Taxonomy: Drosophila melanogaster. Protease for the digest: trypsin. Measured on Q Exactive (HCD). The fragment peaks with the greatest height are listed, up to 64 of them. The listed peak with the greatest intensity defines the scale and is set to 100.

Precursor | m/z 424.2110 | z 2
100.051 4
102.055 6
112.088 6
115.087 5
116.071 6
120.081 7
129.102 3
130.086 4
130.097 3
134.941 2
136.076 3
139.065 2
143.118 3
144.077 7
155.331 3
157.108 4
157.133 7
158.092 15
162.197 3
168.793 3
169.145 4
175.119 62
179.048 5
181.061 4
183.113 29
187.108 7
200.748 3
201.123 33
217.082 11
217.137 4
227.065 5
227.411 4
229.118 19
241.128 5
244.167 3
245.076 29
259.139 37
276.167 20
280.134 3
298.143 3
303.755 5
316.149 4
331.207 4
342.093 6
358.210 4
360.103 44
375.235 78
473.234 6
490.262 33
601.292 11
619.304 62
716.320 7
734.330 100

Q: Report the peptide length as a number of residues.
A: It contains 7 residues.

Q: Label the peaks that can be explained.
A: 175.119 y1 +R, 276.167 y2 +T, 375.235 y3 +V, 490.262 y4 +D, 619.304 y5 +E, 734.330 y6 +D, 229.118 b2 +ID, 157.108 y1-H2O, 158.092 y1-NH3, 259.139 y2-NH3, 358.210 y3-NH3, 473.234 y4-NH3, 601.292 y5-H2O, 716.320 y6-H2O, 201.123 a2, 217.082 int DE-CO, 227.065 int DE-H2O, 245.076 int DE, 316.149 int DVT, 342.093 int DED-H2O, 360.103 int DED, 102.055 imm E, 112.088 imm R-NH3

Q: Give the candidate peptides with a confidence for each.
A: IDEDVTR
Assignment confidence: 99%

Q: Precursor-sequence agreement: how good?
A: The mass error is -1.0 ppm, as the calculated m/z is 424.2114.

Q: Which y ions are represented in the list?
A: y1, y2, y3, y4, y5 and y6.

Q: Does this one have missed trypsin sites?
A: None were missed.